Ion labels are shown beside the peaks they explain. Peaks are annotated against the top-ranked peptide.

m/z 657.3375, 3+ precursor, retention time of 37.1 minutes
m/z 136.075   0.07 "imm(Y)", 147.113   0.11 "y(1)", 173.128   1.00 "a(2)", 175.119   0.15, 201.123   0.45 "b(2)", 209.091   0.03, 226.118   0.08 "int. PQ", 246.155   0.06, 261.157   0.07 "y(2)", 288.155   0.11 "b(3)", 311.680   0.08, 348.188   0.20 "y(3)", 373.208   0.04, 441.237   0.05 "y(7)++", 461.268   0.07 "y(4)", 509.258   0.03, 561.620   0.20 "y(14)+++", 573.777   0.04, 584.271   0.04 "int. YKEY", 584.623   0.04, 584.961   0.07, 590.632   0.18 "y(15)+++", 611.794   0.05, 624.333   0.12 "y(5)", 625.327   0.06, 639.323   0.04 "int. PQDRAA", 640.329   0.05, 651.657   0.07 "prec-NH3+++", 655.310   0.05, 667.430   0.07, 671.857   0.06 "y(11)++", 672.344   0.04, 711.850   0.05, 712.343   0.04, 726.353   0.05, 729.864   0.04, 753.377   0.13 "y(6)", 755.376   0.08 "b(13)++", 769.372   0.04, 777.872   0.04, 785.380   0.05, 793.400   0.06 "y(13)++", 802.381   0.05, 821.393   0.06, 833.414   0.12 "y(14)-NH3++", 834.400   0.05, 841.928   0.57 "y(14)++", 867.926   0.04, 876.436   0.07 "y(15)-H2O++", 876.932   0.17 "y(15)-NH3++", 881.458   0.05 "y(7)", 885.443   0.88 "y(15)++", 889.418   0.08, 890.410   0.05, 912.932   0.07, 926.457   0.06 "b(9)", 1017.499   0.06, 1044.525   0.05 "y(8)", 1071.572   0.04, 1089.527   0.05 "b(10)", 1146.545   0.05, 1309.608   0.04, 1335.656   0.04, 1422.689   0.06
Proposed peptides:
#1 SLSPQDRAAYKEYISNK | confident, 99%
Formula: C86H136N24O29; Calculated mass: 1968.9905 Da; Mass error: +0.1 ppm; Backbone bonds with an ion: 12 of 16; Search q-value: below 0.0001; Protein match: Nucleolar transcription factor 1 (Ubtf, P25976); Precursor neutral mass: 1968.991 Da; Residues the ladder does not order: S1-L2, Q5-D6, R7-A9

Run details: This one is from Mus musculus. Sample conditions: strain: NRAS-mutated mouse melanoma cells; material: cultured melanoma cells; medium: HAM F-12 with 10% fetal bovine serum; extract: anti-ARAF immunoprecipitation, on-bead tryptic digest. Peptides were generated by digestion with trypsin. Instrument: Q Exactive HF-X (fragmentation by HCD).